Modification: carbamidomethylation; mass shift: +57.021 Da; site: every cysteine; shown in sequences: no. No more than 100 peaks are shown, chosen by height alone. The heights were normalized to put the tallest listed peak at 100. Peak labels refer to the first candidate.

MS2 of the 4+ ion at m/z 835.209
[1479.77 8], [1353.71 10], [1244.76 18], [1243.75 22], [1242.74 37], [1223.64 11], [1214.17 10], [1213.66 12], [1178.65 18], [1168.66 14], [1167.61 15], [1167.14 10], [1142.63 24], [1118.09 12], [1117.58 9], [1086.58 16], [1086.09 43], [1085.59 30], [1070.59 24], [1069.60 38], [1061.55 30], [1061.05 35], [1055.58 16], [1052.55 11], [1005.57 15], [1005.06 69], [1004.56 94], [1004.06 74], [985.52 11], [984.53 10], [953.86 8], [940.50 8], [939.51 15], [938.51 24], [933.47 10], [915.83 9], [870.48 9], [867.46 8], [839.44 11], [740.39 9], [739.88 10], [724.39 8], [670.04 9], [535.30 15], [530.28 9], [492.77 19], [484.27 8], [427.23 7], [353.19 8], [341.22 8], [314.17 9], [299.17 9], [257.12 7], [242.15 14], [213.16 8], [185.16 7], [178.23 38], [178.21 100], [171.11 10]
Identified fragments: 1069.60 (y(8)); 535.30 (y(8)(2+)); 870.48 (y(14)(2+)); 1004.06 (y(17)(2+) +PVA); 171.11 (b(2) +VA); 242.15 (b(3) +A); 1055.58 (b(12)); 1168.66 (b(13) +L); 1085.59 (b(22)(2+)); 314.17 (internal ALE); 1004.56 (y(17)(2+)+i); 1005.06 (y(17)(2+)+2i); 1086.09 (b(22)(2+)+i)
Sequence: VAALEASGTLAALYPVAFSSHLVPK(+114.04)LAEELR (confidence 90%)
Elemental formula: C152H245N39O45; Intensity explained: 38%; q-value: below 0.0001; From protein: MMS19 nucleotide excision repair protein homolog (MMS19, Q96T76); Protein positions: 504-534; Protein's organism: Homo sapiens; Measured neutral mass: 3336.807 Da; Residues the ladder does not order: V1-A2, L4-A12, P15-A17, F18-L22, P24-R31

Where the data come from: The biological source of the sample is Homo sapiens. Proteolysis was carried out with trypsin. Note that the data were acquired on Orbitrap Fusion Lumos with HCD fragmentation.